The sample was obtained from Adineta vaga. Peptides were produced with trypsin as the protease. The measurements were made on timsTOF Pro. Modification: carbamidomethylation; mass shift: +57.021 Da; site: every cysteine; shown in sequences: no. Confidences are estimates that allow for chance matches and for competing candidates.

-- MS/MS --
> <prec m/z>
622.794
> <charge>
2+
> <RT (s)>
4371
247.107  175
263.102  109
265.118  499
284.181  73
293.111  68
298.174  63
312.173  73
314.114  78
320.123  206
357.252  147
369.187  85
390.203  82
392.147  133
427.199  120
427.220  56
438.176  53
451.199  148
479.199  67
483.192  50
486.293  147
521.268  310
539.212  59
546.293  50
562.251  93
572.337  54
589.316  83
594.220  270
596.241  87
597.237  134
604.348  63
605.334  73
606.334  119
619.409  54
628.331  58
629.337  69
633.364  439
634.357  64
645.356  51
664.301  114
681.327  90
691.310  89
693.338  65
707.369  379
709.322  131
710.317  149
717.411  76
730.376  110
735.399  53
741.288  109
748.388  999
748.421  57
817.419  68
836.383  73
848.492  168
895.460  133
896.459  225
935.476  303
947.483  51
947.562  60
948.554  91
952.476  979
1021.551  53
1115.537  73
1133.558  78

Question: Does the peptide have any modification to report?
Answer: No.

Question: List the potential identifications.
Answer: EYGFDFELPK [99%]

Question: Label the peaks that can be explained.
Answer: internal FD 263.102; a(2) 265.118; b(2) 293.111; internal GFD 320.123; y(3) 357.252; internal FEL 390.203; internal DFE 392.147; b(4)-H2O 479.199; y(4) 486.293; internal FDFE 539.212; b(5)-H2O 594.220; y(5) 633.364; y(6)-H2O 730.376; b(6)-H2O 741.288; y(6) 748.388; y(7) 895.460; y(8) 952.476; y(9) 1115.537